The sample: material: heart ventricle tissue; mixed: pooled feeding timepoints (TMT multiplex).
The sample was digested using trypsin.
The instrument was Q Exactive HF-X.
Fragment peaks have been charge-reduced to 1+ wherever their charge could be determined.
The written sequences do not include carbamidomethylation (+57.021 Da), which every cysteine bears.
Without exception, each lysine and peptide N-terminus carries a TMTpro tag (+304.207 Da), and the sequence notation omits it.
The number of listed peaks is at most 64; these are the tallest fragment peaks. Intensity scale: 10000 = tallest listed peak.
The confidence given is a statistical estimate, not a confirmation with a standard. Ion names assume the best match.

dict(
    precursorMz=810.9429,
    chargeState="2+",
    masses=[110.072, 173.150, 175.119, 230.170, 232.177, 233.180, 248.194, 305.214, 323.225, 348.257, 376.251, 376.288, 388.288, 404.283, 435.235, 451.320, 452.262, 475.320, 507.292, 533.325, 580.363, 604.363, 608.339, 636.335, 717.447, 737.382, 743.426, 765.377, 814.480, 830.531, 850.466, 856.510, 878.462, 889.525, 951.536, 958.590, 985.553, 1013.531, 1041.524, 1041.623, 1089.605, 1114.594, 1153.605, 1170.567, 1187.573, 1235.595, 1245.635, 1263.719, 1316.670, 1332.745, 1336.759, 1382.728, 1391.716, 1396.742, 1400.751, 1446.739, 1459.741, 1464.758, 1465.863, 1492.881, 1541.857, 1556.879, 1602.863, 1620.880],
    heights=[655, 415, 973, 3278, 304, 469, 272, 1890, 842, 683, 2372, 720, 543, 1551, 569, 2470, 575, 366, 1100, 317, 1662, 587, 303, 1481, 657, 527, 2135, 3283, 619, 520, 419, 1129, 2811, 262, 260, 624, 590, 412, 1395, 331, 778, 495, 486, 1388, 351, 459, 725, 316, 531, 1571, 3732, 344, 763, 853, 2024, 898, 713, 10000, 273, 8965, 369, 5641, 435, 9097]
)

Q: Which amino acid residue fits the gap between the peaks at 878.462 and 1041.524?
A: For a gap of 163.062, the match is tyrosine (Y), with residue mass 163.063.

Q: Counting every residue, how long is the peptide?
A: 8 residues in total.

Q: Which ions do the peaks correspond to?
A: 305.214 tag ion; 348.257 a1; 376.251 b1; 451.320 y1; 507.292 b2; 580.363 y2; 608.339 a3; 636.335 b3; 737.382 a4; 743.426 y3; 765.377 b4; 850.466 a5; 856.510 y4; 878.462 b5; 985.553 y5; 1013.531 a6; 1041.524 b6; 1114.594 y6; 1170.567 b7; 1245.635 y7; 1620.880 precursor

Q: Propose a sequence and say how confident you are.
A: AMEELYEK
P(correct): 0.99

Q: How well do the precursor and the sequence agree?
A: The computed m/z is 810.9436; the error is therefore -0.8 ppm.